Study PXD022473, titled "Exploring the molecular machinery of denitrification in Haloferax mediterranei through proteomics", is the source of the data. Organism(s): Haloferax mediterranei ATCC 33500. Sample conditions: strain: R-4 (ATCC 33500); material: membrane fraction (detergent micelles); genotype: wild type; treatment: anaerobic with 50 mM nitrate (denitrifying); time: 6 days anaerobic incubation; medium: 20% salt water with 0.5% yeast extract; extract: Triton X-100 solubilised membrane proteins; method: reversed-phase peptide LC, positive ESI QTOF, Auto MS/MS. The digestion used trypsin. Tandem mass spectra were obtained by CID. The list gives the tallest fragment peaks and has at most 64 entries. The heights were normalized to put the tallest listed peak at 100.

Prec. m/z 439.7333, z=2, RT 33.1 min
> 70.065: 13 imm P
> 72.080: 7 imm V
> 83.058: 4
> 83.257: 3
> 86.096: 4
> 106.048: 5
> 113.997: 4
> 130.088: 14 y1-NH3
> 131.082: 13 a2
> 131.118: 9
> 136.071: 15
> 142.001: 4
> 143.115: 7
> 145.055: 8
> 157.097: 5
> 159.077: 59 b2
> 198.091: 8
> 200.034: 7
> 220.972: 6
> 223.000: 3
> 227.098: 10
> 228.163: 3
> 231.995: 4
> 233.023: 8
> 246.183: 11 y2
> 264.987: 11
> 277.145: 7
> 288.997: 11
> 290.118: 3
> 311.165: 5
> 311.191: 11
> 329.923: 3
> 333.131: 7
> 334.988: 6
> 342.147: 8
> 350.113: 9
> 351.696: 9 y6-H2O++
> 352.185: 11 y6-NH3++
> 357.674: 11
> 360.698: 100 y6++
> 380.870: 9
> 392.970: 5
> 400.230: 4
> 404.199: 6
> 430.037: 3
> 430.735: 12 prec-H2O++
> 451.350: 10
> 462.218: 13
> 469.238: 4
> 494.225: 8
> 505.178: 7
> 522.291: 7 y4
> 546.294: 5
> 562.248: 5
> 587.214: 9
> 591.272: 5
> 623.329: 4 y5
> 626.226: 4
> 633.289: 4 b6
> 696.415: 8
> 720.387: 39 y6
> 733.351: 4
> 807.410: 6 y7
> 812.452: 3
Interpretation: ASPTFEVK
Confidence in the match: 0.95
Also possible: none close
Mods: none
Precursor mass error: -2.8 ppm
Explained intensity: 49%
Bonds covered: 5 of 7
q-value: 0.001
Organism: Haloferax mediterranei
Neutral mass: 877.452 Da
Cleavage: one end was not made by the enzyme
Residues the ladder does not order: F5-E6, V7-K8